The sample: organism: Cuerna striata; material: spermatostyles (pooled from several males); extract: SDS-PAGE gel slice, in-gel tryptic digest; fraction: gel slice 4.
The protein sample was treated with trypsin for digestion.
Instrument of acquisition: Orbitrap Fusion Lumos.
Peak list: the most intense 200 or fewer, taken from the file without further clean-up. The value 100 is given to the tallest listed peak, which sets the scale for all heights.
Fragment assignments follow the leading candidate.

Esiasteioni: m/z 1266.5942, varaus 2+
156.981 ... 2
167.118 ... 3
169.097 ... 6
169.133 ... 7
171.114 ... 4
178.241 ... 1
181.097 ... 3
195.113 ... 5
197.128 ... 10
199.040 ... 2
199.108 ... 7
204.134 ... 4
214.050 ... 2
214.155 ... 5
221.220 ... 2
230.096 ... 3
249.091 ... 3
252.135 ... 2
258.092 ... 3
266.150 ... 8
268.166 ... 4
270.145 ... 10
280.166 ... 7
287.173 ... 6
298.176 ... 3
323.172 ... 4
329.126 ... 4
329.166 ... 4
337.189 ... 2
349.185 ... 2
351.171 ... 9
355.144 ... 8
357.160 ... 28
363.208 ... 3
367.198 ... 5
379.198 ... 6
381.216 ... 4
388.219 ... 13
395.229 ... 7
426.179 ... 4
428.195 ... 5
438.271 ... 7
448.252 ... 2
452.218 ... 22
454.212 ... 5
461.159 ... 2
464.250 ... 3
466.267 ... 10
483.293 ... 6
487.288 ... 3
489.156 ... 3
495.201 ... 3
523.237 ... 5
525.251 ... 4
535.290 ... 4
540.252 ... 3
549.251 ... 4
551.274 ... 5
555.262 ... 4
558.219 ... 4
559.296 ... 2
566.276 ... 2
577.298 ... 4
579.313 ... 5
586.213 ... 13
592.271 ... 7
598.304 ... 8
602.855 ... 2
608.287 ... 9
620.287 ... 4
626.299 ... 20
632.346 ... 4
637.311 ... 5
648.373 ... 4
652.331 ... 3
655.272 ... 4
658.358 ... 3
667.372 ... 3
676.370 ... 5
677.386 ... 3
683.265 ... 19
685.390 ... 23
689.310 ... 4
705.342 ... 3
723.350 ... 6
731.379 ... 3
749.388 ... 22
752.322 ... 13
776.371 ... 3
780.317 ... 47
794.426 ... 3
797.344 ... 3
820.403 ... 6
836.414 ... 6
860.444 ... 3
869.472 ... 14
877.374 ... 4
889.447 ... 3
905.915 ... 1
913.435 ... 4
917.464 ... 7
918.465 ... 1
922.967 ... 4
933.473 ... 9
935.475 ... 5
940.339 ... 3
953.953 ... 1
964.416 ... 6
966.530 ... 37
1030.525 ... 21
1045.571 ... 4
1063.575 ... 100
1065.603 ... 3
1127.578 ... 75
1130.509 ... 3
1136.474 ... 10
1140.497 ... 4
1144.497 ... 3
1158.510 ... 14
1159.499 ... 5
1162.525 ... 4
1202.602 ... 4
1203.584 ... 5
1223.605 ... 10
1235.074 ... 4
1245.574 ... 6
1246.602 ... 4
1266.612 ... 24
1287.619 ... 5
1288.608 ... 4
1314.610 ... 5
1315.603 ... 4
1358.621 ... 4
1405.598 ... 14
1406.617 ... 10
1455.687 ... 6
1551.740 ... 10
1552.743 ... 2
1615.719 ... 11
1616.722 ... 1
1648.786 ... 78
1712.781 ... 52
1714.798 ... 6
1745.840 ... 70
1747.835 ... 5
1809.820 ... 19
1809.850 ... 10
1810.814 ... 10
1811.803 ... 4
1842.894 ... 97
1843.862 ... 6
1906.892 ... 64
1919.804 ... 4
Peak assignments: 169.097 b_2, 204.134 y_2, 252.135 b_3-H2O, 270.145 b_3, 280.166 int TPV-H2O, 287.173 y_3-CH4SO, 298.176 int TPV, 329.126 int PC[Carbamidomethyl]A, 349.185 b_4-H2O, 351.171 y_3, 355.144 int C[Carbamidomethyl]PP, 357.160 int PVC[Carbamidomethyl], 367.198 b_4, 379.198 int PPPS, 388.219 y_4-CH4SO, 395.229 int PTPV, 426.179 int PPC[Carbamidomethyl]A, 438.271 a_5, 448.252 b_5-H2O, 452.218 y_4, 454.212 int PVC[Carbamidomethyl]P, 466.267 b_5, 487.288 y_5-CH4SO, 489.156 int PC[Carbamidomethyl]AC[Carbamidomethyl], 523.237 int PPPC[Carbamidomethyl]A, 549.251 int PPPPC[Carbamidomethyl], 555.262 int PTPVC[Carbamidomethyl], 577.298 int PPPSPT, 579.313 int PPSPTV, 586.213 int PPC[Carbamidomethyl]AC[Carbamidomethyl], 598.304 a_6, 608.287 b_6-H2O, 620.287 int PPPPC[Carbamidomethyl]A, 626.299 b_6, 652.331 y_6, 683.265 int PPPC[Carbamidomethyl]AC[Carbamidomethyl], 685.390 y_7-CH4SO, 705.342 b_7-H2O, 723.350 b_7, 731.379 y_7-H2O, 749.388 y_7, 820.403 b_8, 836.414 y_8, 869.472 y_9-CH4SO, 917.464 b_9, 918.465 b_9 M+1, 933.473 y_9, 953.953 y_18++, 966.530 y_10-CH4SO, 1030.525 y_10, 1063.575 y_11-CH4SO, 1127.578 y_11, 1223.605 y_12-CH4SO, 1245.574 b_12, 1287.619 y_12, 1405.598 b_13, 1551.740 y_15-CH4SO, 1552.743 y_15-CH4SO M+1, 1615.719 y_15, 1616.722 y_15 M+1, 1648.786 y_16-CH4SO, 1712.781 y_16, 1745.840 y_17-CH4SO, 1809.820 y_17, 1810.814 y_17 M+1, 1811.803 y_17 M+2, 1842.894 y_18-CH4SO, 1906.892 y_18
Assignment: APTPVC[Carbamidomethyl]PPPPC[Carbamidomethyl]AC[Carbamidomethyl]PPPSPTVTM[Oxidation]GK [0.99]
Mods: carbamidomethylation on C6, carbamidomethylation on C11, carbamidomethylation on C13 and oxidation on M22
Elemental formula: C109H174N28O33S4
Calculated monoisotopic mass: 2531.1681 Da
Intensity explained: 71%
Bond coverage: 18 of 23
Observed mass: 2531.174 Da
Stretches of unproven order: A1-P2, P10-A12, T19-V20, G23-K24